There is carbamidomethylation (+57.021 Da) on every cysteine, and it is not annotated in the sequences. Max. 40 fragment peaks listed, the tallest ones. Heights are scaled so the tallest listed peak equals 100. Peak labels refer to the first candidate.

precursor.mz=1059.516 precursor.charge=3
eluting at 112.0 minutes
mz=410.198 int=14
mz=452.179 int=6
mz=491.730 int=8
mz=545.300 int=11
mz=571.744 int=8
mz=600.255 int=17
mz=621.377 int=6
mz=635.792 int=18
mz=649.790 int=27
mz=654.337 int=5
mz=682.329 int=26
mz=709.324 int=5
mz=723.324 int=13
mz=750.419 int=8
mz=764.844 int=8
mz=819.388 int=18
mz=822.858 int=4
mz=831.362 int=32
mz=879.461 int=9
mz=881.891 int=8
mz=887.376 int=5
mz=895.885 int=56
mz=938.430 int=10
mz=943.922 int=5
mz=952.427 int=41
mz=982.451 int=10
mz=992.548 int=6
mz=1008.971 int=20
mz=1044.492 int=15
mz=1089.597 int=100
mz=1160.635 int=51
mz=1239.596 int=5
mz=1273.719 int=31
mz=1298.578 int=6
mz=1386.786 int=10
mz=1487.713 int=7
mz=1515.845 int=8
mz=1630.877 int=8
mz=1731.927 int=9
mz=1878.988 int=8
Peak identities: b7++ 410.198 | b8++ 491.730 | y9++ 545.300 | b9++ 571.744 | b10++ 600.255 | y5 621.377 | b11++ 649.790 | a6 654.337 | b6 682.329 | b12++ 723.324 | y6 750.419 | b13-H2O++ 764.844 | b7 819.388 | b14++ 831.362 | y7 879.461 | b15-NH3++ 887.376 | b15++ 895.885 | b16++ 952.427 | b8 982.451 | y8 992.548 | b17++ 1008.971 | b18++ 1044.492 | y9 1089.597 | y10 1160.635 | y11 1273.719 | b11 1298.578 | y13 1515.845 | y14 1630.877 | y15 1731.927 | y16 1878.988
Possible sequences:
1. RAESTHHYCGVFTDELLAPLEELAYVR (0.90)
Modifications: only the fixed ones; Formula: C141H214N38O44S; Theoretical neutral mass: 3175.5397 Da; Bonds covered: 17 of 26; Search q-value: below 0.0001; Order taken from the database: R1-H6, L23-R27

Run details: The sample analysed here came from Bombyx mori. Sample details: material: whole animal; time: pupa, day 3 post-pupation; stage: pupa. The protease used was trypsin. For these measurements the instrument was Orbitrap Exploris 480 and fragmentation was done by HCD.